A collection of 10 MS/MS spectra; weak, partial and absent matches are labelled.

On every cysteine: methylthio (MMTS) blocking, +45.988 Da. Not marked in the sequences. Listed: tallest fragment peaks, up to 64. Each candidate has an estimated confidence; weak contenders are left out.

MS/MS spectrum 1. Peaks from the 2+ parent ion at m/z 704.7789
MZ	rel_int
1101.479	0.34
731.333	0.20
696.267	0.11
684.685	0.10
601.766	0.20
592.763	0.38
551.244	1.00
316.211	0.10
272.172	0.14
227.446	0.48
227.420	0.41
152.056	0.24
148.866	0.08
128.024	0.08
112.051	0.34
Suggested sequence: GCTPSGEGADSEPR 90%
Elemental formula: C53H85N17O24S2
Monoisotopic mass: 1407.5395 Da
Backbone bonds with an ion: 4 of 13
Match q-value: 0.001
Protein match: G-patch domain and KOW motifs-containing protein (GPKOW, Q92917)
Position in protein: 136-149
Order not shown by the fragments: G1-C2, P4-E7, G8-E12, P13-R14
What each peak is:
272.172,y2
731.333,y7
1101.479,y11
551.244,y11^2
601.766,y12^2
592.763,y12-H2O^2
696.267,precursor-NH3^2

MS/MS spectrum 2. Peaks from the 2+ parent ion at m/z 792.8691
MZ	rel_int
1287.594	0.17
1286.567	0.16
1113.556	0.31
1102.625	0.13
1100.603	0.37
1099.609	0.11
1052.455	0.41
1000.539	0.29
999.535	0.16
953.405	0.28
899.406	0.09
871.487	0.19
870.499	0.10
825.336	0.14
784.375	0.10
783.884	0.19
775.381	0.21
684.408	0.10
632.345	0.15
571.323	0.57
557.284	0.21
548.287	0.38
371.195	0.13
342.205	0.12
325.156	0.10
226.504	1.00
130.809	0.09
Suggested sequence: GLQSFVQCQPFER 90%
Elemental formula: C69H105N19O20S2
Monoisotopic mass: 1583.7225 Da
Backbone bonds with an ion: 5 of 12
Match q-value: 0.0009
Protein match: E3 ubiquitin-protein ligase HUWE1 (HUWE1, Q7Z6Z7)
Position in protein: 617-629
Order not shown by the fragments: G1-Q3, S4-F5, C8-Q9, P10-R13
What each peak is:
548.287,y4
825.336,y6
953.405,y7
1052.455,y8
1286.567,y10
632.345,b6

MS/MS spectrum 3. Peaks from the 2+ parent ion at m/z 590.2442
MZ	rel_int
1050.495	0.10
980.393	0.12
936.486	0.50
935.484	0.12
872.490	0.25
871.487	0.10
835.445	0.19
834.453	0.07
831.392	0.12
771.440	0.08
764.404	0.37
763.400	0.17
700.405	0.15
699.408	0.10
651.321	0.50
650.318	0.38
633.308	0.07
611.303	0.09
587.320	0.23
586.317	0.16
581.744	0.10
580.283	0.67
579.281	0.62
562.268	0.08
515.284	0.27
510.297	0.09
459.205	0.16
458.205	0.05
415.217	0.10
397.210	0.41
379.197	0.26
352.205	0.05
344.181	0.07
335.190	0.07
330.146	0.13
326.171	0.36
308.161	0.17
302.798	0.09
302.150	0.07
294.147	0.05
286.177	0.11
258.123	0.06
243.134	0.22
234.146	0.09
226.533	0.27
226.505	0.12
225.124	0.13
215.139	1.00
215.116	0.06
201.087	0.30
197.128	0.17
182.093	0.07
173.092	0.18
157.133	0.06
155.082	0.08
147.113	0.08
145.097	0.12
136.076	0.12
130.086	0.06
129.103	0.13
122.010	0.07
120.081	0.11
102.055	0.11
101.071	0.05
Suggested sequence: QACGYEFTSK 85% / QACGFEYTSK 5%
Elemental formula: C50H74N12O17S2
Monoisotopic mass: 1178.4736 Da
Backbone bonds with an ion: 6 of 9
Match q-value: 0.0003
Protein match: Cullin-2 (CUL2, Q13617)
Position in protein: 463-472
Order not shown by the fragments: Q1-A2, G4-Y5, E6-F7
What each peak is for the leading candidate:
147.113,y1
234.146,y2
335.190,y3
611.303,y5
831.392,y7
980.393,y8
129.103,y1-H2O
130.086,y1-NH3
182.093,b2-H2O
101.071,a1
102.055,imm E
120.081,imm F
136.076,imm Y

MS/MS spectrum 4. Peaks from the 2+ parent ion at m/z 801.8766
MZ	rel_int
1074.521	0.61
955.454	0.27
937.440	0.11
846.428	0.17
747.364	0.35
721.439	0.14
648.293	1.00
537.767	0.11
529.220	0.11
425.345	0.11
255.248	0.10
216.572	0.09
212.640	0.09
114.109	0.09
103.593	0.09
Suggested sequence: GIEDNPMVVPLCNR 90%
Elemental formula: C66H111N19O21S3
Monoisotopic mass: 1601.7364 Da
Backbone bonds with an ion: 4 of 13
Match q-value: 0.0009
Protein match: Valine--tRNA ligase (VARS1, P26640)
Position in protein: 652-665
Order not shown by the fragments: G1-N5, P6-M7, P10-R14
What each peak is:
648.293,y5
747.364,y6
846.428,y7
1074.521,y9
537.767,y9^2
529.220,b5
955.454,b9
937.440,b9-H2O

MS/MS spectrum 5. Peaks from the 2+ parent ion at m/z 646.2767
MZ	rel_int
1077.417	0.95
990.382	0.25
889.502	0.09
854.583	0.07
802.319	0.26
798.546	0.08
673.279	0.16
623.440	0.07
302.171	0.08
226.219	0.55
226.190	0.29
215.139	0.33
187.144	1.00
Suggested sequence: TLSGMESYCVR 90%
Elemental formula: C52H86N14O18S3
Monoisotopic mass: 1290.5407 Da
Backbone bonds with an ion: 4 of 10
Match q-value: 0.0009
Protein match: T-complex protein 1 subunit delta (CCT4, P50991)
Position in protein: 442-452
Order not shown by the fragments: T1-L2, G4-M5, S7-R11
What each peak is:
673.279,y5
802.319,y6
990.382,y8
1077.417,y9
215.139,b2
302.171,b3
187.144,a2

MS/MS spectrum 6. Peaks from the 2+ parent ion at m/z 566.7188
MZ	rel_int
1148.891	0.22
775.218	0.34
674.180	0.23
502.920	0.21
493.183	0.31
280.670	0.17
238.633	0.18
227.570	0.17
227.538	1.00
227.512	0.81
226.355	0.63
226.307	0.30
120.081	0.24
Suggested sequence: FPLTCDGCGK 90%
Elemental formula: C46H73N11O14S4
Monoisotopic mass: 1131.4221 Da
Backbone bonds with an ion: 3 of 9
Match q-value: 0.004
Protein match: TNF receptor-associated factor 2 (TRAF2, Q12933)
Position in protein: 185-194
Order not shown by the fragments: P2-L3, C5-K10
What each peak is:
674.180,y6
775.218,y7
493.183,y9^2
120.081,imm F

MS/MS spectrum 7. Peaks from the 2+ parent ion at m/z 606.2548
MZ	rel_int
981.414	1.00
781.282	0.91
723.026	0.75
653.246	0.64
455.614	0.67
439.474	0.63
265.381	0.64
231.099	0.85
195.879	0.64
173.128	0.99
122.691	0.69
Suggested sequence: TETVQEACER 90%
Elemental formula: C46H78N14O20S2
Monoisotopic mass: 1210.4958 Da
Backbone bonds with an ion: 3 of 9
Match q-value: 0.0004
Protein match: DNA fragmentation factor subunit alpha (DFFA, O00273)
Position in protein: 282-291
Order not shown by the fragments: T1-E2, T3-V4, E6-R10
What each peak is:
653.246,y5
781.282,y6
981.414,y8
231.099,b2

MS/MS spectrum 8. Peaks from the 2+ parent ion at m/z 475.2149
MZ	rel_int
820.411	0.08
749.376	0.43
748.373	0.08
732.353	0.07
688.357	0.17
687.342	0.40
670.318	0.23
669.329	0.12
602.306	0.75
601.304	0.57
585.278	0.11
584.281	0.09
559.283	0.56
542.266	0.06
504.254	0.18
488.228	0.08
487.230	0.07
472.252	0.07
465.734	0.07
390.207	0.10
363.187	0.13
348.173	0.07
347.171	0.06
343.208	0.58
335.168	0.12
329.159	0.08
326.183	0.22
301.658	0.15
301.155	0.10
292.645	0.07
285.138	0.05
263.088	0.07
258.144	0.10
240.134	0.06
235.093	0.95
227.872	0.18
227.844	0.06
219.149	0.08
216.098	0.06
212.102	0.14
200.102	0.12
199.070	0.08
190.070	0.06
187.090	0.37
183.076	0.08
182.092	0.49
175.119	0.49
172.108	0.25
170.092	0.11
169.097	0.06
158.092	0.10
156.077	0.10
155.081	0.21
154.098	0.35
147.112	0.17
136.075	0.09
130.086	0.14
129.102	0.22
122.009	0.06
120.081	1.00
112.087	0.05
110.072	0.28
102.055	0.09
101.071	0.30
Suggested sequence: CLQSEPAR 99%
Elemental formula: C37H64N12O13S2
Monoisotopic mass: 948.4157 Da
Backbone bonds with an ion: 5 of 7
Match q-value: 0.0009
Protein match: Nuclear receptor-binding protein (NRBP1, Q9UHY1)
Position in protein: 307-314
Order not shown by the fragments: C1-L2, P6-A7
What each peak is:
175.119,y1
343.208,y3
472.252,y4
559.283,y5
687.342,y6
263.088,b2
158.092,y1-NH3
326.183,y3-NH3
669.329,y6-H2O
670.318,y6-NH3
335.168,y6-H2O^2
122.009,a1
235.093,a2
101.071,imm Q
102.055,imm E
112.087,imm R-NH3

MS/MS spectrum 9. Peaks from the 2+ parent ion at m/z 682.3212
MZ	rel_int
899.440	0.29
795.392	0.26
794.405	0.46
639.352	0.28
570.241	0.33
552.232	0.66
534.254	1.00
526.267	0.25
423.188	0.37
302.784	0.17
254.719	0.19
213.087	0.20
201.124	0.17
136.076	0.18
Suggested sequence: [-17.0265]-QVETELFPCLR 60%
What each peak is:
534.254,y4
794.405,y6
570.241,b5
423.188,b4-H2O
552.232,b5-H2O

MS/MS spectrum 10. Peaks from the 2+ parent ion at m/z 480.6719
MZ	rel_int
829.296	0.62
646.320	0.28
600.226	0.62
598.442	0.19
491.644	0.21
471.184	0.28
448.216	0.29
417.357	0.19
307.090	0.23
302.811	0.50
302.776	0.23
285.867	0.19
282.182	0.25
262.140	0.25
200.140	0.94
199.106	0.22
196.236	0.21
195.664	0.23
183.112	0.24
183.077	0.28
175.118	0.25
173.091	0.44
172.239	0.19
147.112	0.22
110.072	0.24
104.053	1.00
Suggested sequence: MGGDEFCR 98%
Elemental formula: C37H57N11O13S3
Monoisotopic mass: 959.3299 Da
Backbone bonds with an ion: 4 of 7
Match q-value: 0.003
Protein match: Atlastin-2 (ATL2, Q8NHH9)
Position in protein: 435-442
Order not shown by the fragments: G2-D4, F6-C7
What each peak is:
175.118,y1
471.184,y3
600.226,y4
829.296,y7
307.090,y2-NH3
104.053,imm M

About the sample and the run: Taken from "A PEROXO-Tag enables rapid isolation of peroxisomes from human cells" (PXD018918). This one is from Homo sapiens. Recorded for this sample: strain: HEK293T; material: whole-cell lysate; extract: none (whole-cell digest); pool: Control-PEROXO and HA-PEROXO cells combined, high pH fractionated. The sample was digested using trypsin. Instrument = Q Exactive HF-X.